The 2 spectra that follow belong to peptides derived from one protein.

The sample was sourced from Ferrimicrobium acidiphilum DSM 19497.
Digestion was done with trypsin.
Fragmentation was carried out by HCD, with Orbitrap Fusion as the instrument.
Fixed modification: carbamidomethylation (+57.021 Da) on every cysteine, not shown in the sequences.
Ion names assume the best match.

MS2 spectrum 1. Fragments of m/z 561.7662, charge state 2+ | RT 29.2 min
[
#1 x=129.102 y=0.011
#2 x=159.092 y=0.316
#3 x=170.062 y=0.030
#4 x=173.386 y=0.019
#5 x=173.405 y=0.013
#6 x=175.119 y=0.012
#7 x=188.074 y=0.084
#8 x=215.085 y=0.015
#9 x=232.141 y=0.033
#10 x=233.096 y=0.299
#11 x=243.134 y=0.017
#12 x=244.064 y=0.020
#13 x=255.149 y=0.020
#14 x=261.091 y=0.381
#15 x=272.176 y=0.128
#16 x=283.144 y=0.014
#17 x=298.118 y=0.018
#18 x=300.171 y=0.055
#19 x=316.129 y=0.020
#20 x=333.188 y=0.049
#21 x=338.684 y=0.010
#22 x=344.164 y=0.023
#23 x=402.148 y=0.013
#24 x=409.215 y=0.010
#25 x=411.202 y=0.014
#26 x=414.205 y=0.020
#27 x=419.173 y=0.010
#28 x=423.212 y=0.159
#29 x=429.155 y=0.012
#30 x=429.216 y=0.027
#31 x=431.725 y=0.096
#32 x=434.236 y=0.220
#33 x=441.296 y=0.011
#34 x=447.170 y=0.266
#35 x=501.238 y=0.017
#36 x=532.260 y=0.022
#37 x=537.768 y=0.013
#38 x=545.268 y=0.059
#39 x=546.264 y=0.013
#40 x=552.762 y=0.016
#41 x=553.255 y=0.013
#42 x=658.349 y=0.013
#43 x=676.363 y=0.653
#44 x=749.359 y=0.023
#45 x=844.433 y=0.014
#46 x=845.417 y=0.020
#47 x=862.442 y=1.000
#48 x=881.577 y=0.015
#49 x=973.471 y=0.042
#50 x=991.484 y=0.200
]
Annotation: y7 (862.44), y6 (676.36), b2 (261.09), imm W (159.09), a2 (233.10), b3 (447.17), y4 (434.24), y8 (991.48), y7-NH3++ (423.21), WI-CO internal (272.18), y7++ (431.73), y5-H2O (545.27), WI internal (300.17), y3 (333.19), y8-H2O (973.47), y2 (232.14), EWI internal (429.22), y7-NH3 (845.42), EW internal (316.13), EW-H2O internal (298.12), IE internal (243.13), prec-H2O++ (552.76), EWI-H2O internal (411.20), y7-H2O (844.43), prec-NH3++ (553.26), y6-H2O (658.35), b3-H2O (429.16), y1 (175.12), y6++ (338.68), a3 (419.17)
Best candidate: MEWIETTGR, 99%

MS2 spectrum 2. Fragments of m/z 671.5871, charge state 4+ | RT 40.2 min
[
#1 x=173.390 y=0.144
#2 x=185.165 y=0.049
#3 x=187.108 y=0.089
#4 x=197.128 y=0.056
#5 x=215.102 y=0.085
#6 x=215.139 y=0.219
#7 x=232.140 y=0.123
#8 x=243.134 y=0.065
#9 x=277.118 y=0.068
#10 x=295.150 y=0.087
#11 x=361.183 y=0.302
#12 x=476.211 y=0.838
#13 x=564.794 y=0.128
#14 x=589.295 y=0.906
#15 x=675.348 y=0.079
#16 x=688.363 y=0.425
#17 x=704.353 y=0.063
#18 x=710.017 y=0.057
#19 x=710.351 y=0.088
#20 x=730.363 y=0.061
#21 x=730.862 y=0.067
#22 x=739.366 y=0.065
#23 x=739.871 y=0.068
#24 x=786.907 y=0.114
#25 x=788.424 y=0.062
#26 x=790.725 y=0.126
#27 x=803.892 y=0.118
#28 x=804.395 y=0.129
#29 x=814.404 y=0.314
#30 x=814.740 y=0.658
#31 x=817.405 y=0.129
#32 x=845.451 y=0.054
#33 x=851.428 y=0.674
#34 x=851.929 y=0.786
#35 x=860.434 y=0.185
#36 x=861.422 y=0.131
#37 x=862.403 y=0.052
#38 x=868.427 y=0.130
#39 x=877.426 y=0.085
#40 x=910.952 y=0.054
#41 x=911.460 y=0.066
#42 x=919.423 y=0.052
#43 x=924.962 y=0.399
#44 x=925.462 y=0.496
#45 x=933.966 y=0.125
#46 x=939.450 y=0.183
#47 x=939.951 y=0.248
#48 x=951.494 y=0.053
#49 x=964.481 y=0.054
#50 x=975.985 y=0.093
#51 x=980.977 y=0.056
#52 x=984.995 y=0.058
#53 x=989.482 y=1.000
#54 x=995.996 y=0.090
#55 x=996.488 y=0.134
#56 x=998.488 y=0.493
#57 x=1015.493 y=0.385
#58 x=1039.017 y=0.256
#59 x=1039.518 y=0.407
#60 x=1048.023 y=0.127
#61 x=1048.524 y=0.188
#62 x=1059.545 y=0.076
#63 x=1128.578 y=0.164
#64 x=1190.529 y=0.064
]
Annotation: b17-H2O++ (989.48), y5 (589.30), y4 (476.21), b15-H2O++ isotope (851.93), b15-H2O++ (851.43), y21+++ isotope (814.74), b16-H2O++ isotope (925.46), b17++ (998.49), y6 (688.36), b18-NH3++ (1039.52), b16-H2O++ (924.96), y21+++ (814.40), y3 (361.18), b18-H2O++ (1039.02), y16++ isotope (939.95), a2 (215.14), b18++ isotope (1048.52), b15++ (860.43), y16++ (939.45), y13++ isotope (804.40), y7 (817.41), b18++ (1048.02), y20+++ (790.73), b16++ (933.97), y2 (232.14), y13++ (803.89), b14-H2O++ (786.91), y17++ (996.00), VD-CO internal (187.11), y18+++ isotope (710.35), y5++ (295.15), VD internal (215.10), b6-H2O (675.35), b10-H2O (1059.55), EF internal (277.12), b13++ isotope (739.87), b13-NH3++ (730.86), b13++ (739.37), b2 (243.13), b7-H2O (788.42), b13-H2O++ (730.36), y18+++ (710.02), b8-H2O (845.45), y8 (964.48)
Best candidate: ELALEHLGVDERDIEFEVLDEGR, 99%

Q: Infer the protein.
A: RNA-binding protein KhpB (khpB, A0A0D8FT43).

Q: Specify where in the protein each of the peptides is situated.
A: MEWIETTGR (1-9), ELALEHLGVDERDIEFEVLDEGR (16-38).

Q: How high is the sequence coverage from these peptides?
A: Coverage = 32/295 residues = 11%.